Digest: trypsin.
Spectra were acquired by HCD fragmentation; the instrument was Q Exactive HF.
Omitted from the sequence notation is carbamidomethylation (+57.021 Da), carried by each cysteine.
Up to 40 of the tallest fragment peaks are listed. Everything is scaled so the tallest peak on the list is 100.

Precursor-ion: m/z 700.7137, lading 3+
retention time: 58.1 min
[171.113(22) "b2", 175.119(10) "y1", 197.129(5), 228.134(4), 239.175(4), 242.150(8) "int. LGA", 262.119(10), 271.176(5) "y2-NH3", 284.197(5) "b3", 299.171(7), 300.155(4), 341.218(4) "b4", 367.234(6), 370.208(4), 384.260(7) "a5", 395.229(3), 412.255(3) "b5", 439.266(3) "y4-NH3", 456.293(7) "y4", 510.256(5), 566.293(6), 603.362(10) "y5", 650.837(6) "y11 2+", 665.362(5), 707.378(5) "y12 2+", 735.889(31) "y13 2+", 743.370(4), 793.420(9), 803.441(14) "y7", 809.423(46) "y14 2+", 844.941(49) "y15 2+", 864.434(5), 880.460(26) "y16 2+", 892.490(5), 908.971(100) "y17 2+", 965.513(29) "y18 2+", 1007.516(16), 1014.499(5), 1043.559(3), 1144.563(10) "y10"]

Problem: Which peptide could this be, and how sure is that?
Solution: GLLGAAFGLRPEDAEFPALR (0.99)

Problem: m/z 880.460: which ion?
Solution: The signal at m/z 880.460 corresponds to y16 2+, namely the last 16 residues (AAFGLRPEDAEFPALR), charge 2+.

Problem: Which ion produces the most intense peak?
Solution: Peak at m/z 908.971, assigned y17 2+: the last 17 residues (GAAFGLRPEDAEFPALR), charge 2+.

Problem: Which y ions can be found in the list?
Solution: y1, y4, y5, y7, y10, y11, y12, y13, y14, y15, y16, y17 and y18.